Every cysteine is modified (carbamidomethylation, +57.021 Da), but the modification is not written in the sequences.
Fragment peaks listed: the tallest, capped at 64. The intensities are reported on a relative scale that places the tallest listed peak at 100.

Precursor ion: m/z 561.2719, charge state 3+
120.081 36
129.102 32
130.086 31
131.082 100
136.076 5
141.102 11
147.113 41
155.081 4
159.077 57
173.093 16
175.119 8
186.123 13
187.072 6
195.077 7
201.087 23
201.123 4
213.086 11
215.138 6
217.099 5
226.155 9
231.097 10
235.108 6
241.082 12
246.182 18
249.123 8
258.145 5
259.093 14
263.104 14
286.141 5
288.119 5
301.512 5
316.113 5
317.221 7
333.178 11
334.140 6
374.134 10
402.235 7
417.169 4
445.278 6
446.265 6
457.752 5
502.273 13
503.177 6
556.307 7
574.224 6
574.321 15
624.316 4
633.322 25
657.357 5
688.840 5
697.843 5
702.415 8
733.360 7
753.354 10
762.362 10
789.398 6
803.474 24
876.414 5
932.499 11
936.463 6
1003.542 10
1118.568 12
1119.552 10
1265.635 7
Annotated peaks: y1 +K (147.113), y2 +V (246.182), y3 +A (317.221), y4 +Q (445.278), y5 +E (574.321), y6 +K (702.415), y7++ +T (402.235), y8 +E (932.499), y9 +A (1003.542), y9++ (502.273), y10 +D (1118.568), y11 +F (1265.635), y11++ (633.322), y12++ +E (697.843), y13++ +E (762.362), b2 +SA (159.077), b3 +E (288.119), y1-H2O (129.102), y1-NH3 (130.086), y5-H2O (556.307), y8-H2O++ (457.752), y11-H2O++ (624.316), y12-H2O++ (688.840), y13-H2O++ (753.354), a2 (131.082), int. AE-CO (173.093), int. DA (187.072), int. AE (201.087), int. ET-H2O (213.086), int. ET (231.097), int. FD-CO (235.108), int. EE-H2O (241.082), int. KE (258.145), int. EE (259.093), int. FD (263.104), int. DAE (316.113), int. FDA (334.140), immonium F (120.081)
Potential peptides:
#1 SAEEFDAETKEQAVK	0.99
Formula: C71H112N18O29; Calculated monoisotopic mass: 1680.7843 Da; Error: +5.7 ppm; Matched intensity: 76%; Bonds covered: 13 of 14; Precursor neutral mass: 1680.794 Da; Order taken from the database: S1-A2

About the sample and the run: The biological source of the sample is Streptomyces peucetius subsp. caesius. Enzyme used for proteolysis: trypsin. MS2 spectra: HCD, acquired on Q Exactive HF.